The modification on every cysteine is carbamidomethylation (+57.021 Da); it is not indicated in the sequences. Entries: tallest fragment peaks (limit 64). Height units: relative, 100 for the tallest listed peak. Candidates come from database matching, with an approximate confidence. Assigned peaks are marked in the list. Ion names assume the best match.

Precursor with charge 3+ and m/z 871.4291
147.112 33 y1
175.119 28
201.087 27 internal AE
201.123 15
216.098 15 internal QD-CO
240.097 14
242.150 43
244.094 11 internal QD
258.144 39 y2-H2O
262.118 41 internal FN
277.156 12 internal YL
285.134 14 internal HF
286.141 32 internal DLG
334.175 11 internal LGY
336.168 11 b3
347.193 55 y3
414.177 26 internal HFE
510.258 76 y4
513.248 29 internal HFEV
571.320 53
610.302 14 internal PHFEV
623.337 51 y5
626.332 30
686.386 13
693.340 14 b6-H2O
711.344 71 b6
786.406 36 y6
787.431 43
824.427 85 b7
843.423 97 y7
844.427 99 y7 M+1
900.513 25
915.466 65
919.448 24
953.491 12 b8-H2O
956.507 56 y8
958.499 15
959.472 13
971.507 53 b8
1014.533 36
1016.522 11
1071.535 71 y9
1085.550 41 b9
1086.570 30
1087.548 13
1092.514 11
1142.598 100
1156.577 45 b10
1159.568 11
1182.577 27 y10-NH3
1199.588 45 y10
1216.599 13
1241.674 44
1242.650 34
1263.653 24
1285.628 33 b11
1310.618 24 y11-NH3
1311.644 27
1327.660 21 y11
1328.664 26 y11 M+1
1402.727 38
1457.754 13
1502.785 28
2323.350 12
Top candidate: TPHFEVIFNAEQQDLGYLYAEK
Probability correct: 0.99
Modified residues: none; Chemical formula: C121H174N28O37; Theoretical neutral mass: 2611.2595 Da; Precursor mass error: +2.3 ppm; Backbone bonds with an ion: 16 of 21; Species: Bdellovibrio bacteriovorus; Precursor neutral mass: 2611.265 Da; Residues whose order the peaks leave open: T1-H3, F4-V6, A20-E21

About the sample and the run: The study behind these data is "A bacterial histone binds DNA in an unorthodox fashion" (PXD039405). Sample details: organism: Bdellovibrio bacteriovorus; material: cells; extract: whole cell extract; method: Q Exactive, HCD, 120 min gradient. Enzyme used for proteolysis: trypsin. For these spectra the fragmentation method was HCD.